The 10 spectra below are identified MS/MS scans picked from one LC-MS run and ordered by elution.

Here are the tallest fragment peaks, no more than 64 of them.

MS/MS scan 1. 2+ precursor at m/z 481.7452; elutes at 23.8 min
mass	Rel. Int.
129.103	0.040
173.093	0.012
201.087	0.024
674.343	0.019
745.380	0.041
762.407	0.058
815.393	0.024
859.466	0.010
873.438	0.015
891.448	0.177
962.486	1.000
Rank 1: AEASMRARA (90%)
Intensity explained: 95%; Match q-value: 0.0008; Protein: Melanoma-associated antigen F1 (MAGEF1, Q9HAY2); Organism: Homo sapiens
Peak labels:
762.407: y7
891.448: y8
201.087: b2
873.438: b8
674.343: y6-NH3
745.380: y7-NH3
173.093: a2
962.486: p

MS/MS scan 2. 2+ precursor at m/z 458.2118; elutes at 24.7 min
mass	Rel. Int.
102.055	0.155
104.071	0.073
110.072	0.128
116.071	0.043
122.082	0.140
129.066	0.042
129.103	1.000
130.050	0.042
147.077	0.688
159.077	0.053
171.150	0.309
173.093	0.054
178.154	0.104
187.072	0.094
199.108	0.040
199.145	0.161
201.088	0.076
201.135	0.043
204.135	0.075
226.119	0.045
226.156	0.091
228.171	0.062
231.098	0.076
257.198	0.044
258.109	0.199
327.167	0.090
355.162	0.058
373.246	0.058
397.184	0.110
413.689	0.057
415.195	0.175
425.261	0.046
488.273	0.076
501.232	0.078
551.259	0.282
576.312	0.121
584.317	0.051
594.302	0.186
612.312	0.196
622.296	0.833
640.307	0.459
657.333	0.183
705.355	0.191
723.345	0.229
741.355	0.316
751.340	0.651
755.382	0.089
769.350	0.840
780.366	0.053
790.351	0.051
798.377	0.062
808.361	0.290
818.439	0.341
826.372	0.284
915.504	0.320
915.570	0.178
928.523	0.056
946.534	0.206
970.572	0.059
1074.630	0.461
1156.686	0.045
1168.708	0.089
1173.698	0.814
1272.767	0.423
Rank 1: EERPGAEGA (99%)
Intensity explained: 49%; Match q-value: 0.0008; Protein: Golgi resident protein GCP60 (ACBD3, Q9H3P7); Organism: Homo sapiens
Peak labels:
147.077: y2
501.232: y6
657.333: y7
415.195: b3
640.307: b6
769.350: b7
826.372: b8
413.689: b8²⁺
129.066: y2-H2O
258.109: y3-H2O
397.184: b3-H2O
551.259: b5-H2O
622.296: b6-H2O
751.340: b7-H2O
808.361: b8-H2O
102.055: a1
231.098: a2
612.312: a6
741.355: a7
798.377: a8
159.077: int EG-CO
173.093: int AE-CO
187.072: int EG
201.088: int AE
226.119: int PGA
355.162: int PGAE

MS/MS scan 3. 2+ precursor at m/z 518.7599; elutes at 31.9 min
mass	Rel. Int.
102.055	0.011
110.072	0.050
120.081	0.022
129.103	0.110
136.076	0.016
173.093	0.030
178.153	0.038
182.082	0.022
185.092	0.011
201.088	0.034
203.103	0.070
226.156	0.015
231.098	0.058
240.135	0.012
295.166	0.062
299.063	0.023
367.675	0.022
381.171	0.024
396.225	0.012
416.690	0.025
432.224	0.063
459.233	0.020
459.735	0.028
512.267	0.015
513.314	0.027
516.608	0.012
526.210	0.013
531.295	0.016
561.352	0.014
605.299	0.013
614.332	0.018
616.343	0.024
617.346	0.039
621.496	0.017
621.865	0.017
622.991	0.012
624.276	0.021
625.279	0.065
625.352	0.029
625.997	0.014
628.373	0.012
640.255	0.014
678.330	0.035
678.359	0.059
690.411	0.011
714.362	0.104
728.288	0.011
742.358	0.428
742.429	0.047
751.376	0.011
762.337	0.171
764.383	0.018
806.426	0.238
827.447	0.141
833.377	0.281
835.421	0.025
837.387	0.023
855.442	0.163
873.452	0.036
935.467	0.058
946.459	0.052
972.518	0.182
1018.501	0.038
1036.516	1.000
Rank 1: TEKM(+15.99)VHIY (99%)
Intensity explained: 63%; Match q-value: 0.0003; Protein: E3 ubiquitin-protein ligase RFWD3 (RFWD3, Q6PCD5); Organism: Homo sapiens
Peak labels:
182.082: y1
295.166: y2
432.224: y3
531.295: y4
678.330: y5
806.426: y6
935.467: y7
231.098: b2
605.299: b5
742.358: b6
855.442: b7
614.332: y5-CH4SO
742.429: y6-CH4SO
459.233: y7-H2O²⁺
678.359: b6-CH4SO
203.103: a2
714.362: a6
827.447: a7
1036.516: p
512.267: int KM(+15.99)VH
102.055: imm(E)
110.072: imm(H)
136.076: imm(Y)

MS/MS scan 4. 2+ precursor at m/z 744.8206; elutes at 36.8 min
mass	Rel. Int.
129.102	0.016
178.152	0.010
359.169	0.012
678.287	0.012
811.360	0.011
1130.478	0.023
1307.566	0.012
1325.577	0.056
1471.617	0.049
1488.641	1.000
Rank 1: RSDGFDEESQRY (90%)
Intensity explained: 89%; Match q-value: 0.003; Protein: Uncharacterized protein NKAPD1 (NKAPD1, Q6ZUT1); Organism: Homo sapiens
Peak labels:
811.360: y6
1130.478: y9
359.169: b3
678.287: b6
1307.566: b11
1488.641: p

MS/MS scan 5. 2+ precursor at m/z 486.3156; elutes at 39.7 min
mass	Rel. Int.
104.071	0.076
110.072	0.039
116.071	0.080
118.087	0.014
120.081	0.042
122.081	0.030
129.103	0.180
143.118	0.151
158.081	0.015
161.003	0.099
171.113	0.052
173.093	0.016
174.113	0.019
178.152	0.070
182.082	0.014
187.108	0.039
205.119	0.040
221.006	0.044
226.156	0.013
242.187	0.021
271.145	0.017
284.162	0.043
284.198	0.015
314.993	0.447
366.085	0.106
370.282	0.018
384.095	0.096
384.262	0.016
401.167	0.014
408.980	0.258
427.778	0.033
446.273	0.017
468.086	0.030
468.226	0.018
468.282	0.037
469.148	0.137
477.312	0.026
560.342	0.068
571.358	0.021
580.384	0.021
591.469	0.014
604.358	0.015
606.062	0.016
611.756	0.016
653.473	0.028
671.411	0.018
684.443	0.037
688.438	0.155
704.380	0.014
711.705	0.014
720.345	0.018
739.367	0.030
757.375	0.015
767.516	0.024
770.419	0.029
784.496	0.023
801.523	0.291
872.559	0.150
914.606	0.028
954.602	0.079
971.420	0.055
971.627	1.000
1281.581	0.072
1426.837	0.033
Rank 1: GLLKKINSV (99%)
Intensity explained: 44%; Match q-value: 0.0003; Protein: Anoctamin-1 (ANO1, Q5XXA6); Organism: Homo sapiens
Peak labels:
118.087: y1
205.119: y2
560.342: y5
688.438: y6
801.523: y7
914.606: y8
171.113: b2
284.198: b3
653.473: b6
767.516: b7
384.262: b7²⁺
427.778: b8²⁺
187.108: y2-H2O
671.411: y6-NH3
784.496: y7-NH3
143.118: a2
477.312: p-H2O²⁺
971.627: p
370.282: int LKK

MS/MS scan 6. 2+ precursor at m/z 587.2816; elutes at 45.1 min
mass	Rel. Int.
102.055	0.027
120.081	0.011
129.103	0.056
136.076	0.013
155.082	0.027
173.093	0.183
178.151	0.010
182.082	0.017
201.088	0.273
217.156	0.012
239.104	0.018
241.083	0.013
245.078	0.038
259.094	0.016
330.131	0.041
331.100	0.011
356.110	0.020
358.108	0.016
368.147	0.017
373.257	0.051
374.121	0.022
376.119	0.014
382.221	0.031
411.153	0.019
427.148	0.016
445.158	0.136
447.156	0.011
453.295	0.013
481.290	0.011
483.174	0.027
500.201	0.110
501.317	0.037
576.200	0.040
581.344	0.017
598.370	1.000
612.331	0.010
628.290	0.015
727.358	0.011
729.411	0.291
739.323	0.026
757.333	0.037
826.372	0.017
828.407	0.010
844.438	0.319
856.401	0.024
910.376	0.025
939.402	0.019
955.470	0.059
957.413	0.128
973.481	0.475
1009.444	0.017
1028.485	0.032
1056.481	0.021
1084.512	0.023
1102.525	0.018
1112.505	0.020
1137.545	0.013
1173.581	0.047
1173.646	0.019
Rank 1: AEEDMPQRVV (99%)
Intensity explained: 84%; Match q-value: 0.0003; Protein: Mediator of DNA damage checkpoint protein 1 (MDC1, Q14676); Organism: Homo sapiens
Peak labels:
217.156: y2
373.257: y3
501.317: y4
598.370: y5
729.411: y6
844.438: y7
973.481: y8
1102.525: y9
201.088: b2
330.131: b3
445.158: b4
576.200: b5
957.413: b8
1056.481: b9
581.344: y5-NH3
955.470: y8-H2O
1084.512: y9-H2O
427.148: b4-H2O
939.402: b8-H2O
173.093: a2
1028.485: a9
241.083: int EE-H2O
245.078: int ED
259.094: int EE
356.110: int EED-H2O
358.108: int EDM-H2O
374.121: int EED
376.119: int EDM
382.221: int PQR
481.290: int PQRV
102.055: imm(E)

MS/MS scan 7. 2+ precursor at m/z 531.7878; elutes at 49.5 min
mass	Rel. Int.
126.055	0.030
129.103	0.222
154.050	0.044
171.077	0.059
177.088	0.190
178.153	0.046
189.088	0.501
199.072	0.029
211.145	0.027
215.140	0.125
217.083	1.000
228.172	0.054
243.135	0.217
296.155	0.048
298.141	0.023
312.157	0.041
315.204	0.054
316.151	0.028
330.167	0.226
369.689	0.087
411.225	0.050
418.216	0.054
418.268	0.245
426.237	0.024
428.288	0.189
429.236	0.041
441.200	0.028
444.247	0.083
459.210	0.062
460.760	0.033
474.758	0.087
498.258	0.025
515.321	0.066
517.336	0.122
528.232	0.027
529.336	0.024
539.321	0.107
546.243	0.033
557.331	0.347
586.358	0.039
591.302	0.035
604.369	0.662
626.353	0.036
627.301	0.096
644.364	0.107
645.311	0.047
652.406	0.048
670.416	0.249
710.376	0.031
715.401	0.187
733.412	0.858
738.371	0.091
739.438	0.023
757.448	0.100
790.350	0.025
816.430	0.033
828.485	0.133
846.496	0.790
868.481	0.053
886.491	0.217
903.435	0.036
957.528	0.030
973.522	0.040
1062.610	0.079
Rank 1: SEIESVKISA (99%)
Intensity explained: 74%; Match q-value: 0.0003; Protein: Centromere protein U (CENPU, Q71F23); Organism: Homo sapiens
Peak labels:
177.088: y2
418.268: y4
517.336: y5
604.369: y6
733.412: y7
846.496: y8
217.083: b2
330.167: b3
459.210: b4
546.243: b5
645.311: b6
886.491: b8
973.522: b9
586.358: y6-H2O
715.401: y7-H2O
828.485: y8-H2O
957.528: y9-H2O
199.072: b2-H2O
312.157: b3-H2O
441.200: b4-H2O
528.232: b5-H2O
627.301: b6-H2O
868.481: b8-H2O
189.088: a2
215.140: int EI-CO
228.172: int VK
243.135: int EI
298.141: int ESV-H2O
315.204: int SVK
316.151: int ESV
428.288: int SVKI
429.236: int IESV
444.247: int ESVK

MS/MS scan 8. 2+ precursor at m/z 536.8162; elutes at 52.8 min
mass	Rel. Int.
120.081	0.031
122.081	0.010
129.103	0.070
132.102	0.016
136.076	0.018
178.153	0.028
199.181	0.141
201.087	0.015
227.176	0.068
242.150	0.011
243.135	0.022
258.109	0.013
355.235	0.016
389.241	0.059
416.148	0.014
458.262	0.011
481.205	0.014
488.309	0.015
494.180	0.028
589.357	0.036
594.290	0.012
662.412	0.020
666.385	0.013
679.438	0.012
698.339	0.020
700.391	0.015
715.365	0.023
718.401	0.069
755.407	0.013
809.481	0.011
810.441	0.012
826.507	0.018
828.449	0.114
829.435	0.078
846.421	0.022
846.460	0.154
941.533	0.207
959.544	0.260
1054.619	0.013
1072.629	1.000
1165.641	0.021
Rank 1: ILQETVKEL (99%)
Intensity explained: 85%; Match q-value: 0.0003; Protein: Hexokinase HKDC1 (HKDC1, Q2TB90); Organism: Homo sapiens
Peak labels:
132.102: y1
389.241: y3
488.309: y4
589.357: y5
718.401: y6
846.460: y7
959.544: y8
227.176: b2
355.235: b3
941.533: b8
243.135: y2-H2O
700.391: y6-H2O
828.449: y7-H2O
829.435: y7-NH3
666.385: b6-H2O
199.181: a2
1072.629: p
242.150: int LQ
258.109: int QE
458.262: int ETVK

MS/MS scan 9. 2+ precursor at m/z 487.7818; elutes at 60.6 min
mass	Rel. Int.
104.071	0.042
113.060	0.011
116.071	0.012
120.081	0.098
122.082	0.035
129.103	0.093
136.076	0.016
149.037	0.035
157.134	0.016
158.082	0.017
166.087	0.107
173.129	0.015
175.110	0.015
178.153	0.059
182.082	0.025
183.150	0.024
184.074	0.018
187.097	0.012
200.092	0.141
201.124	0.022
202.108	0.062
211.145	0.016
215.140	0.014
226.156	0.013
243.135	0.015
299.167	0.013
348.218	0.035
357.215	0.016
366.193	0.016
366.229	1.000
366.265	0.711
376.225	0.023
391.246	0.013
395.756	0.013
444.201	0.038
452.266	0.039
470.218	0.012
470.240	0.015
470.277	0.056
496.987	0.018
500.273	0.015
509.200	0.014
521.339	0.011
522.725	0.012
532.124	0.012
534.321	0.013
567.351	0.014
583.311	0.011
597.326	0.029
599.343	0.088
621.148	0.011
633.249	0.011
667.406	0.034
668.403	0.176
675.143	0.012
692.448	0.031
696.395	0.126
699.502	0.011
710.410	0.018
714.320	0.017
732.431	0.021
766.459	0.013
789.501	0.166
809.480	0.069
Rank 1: LEKEVPIF (90%)
Intensity explained: 19%; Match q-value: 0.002; Protein: Vacuolar protein sorting-associated protein 18 homolog (VPS18, Q9P253); Organism: Homo sapiens
Peak labels:
166.087: y1
376.225: y3
732.431: y6
243.135: b2
500.273: b4
599.343: b5
696.395: b6
809.480: b7
215.140: a2
668.403: a6
120.081: imm(F)

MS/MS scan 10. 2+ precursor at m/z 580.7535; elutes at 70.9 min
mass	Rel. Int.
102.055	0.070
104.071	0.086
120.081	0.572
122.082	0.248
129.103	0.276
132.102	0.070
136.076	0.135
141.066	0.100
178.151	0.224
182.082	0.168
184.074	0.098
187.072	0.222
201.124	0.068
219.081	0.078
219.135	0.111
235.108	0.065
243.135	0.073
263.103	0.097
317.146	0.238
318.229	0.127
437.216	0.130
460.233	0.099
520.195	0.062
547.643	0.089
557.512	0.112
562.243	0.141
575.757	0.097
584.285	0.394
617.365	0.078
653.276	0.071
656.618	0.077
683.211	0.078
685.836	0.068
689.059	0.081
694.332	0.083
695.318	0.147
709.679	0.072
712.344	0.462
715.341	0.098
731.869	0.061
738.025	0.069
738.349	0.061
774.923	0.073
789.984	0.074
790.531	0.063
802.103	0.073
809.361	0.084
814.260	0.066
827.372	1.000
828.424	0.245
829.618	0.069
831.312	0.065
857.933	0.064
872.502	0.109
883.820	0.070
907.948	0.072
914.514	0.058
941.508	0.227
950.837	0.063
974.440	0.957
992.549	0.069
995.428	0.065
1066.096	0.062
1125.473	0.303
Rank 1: GEFDQFRDF (99%)
Intensity explained: 44%; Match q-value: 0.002; Protein: Golgi-associated RAB2 interactor protein 5A (GARIN5A, Q6IPT2); Organism: Homo sapiens
Peak labels:
437.216: y3
584.285: y4
712.344: y5
827.372: y6
974.440: y7
187.072: b2
995.428: b8
263.103: y2-H2O
694.332: y5-H2O
695.318: y5-NH3
809.361: y6-H2O
102.055: imm(E)
120.081: imm(F)

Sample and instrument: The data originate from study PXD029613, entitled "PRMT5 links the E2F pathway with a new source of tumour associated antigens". The sample analysed here came from Homo sapiens. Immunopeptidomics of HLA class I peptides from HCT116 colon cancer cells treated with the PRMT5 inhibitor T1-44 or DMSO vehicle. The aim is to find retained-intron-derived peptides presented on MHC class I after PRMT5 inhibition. Recorded for this sample: strain: HCT116; material: colon cancer cells. Digestion: none; peptides measured without protease treatment. MS used: Orbitrap Fusion Lumos.